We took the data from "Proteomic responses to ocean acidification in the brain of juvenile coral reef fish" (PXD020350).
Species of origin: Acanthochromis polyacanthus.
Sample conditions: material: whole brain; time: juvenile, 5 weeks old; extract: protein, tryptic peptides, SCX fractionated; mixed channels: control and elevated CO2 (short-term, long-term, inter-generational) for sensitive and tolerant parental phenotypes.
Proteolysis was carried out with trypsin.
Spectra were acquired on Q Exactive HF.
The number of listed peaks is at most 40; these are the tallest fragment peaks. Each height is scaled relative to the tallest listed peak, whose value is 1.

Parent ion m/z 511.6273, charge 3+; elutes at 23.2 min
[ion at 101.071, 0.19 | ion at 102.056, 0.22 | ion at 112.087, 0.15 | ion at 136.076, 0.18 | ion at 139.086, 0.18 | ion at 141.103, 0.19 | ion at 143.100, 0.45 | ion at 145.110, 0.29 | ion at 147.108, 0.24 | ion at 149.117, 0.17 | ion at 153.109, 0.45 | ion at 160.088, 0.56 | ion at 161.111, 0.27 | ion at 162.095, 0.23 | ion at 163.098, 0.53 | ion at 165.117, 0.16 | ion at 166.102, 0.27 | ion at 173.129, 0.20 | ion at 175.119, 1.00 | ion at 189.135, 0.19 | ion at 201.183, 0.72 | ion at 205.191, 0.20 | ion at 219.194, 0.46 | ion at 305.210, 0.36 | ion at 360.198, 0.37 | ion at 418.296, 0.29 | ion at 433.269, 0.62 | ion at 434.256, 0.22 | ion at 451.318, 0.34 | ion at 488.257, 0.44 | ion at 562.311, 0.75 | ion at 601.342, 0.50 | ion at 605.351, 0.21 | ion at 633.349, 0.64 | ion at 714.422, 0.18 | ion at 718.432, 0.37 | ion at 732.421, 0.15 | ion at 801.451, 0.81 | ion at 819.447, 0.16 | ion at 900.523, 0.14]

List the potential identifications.
[iTRAQ8plex]-QEAVSLLQGQR [secure]

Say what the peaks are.
* 175.12 = y1 +R
* 360.20 = y3 +GQ
* 488.26 = y4 +Q
* 601.34 = y5 +L
* 714.42 = y6 +L
* 801.45 = y7 +S
* 900.52 = y8 +V
* 433.27 = b1 +[iTRAQ8plex]-Q
* 562.31 = b2 +E
* 633.35 = b3 +A
* 732.42 = b4 +V
* 819.45 = b5 +S
* 605.35 = a3
* 101.07 = Imm-Q
* 102.06 = Imm-E
* 112.09 = Imm-R-NH3
* 305.21 = intact tag